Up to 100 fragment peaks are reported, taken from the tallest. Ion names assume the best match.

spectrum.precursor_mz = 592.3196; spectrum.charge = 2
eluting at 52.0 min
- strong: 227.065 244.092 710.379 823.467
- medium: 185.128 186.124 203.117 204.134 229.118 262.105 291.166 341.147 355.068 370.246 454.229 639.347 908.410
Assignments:
244.092  b3
341.147  b4
454.229  b5
Candidate: AGDPLIVVEDR
Probability correct: 90%
Alternative assignments: none
Mods: none | Elemental formula: C51H86N14O18 | Theoretical neutral mass: 1182.6245 Da | Precursor mass error: +0.2 ppm | Matched intensity: 22% | Bond coverage: 3 of 10 | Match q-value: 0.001

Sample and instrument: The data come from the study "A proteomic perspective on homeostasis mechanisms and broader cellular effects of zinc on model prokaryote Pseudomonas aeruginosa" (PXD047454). The sample analysed here came from Pseudomonas aeruginosa PAO1. Sample conditions: material: cells; medium: M9 minimal medium; time: 16 h (mid-log phase). For digestion, trypsin was used. The mass spectrometer was Q Exactive.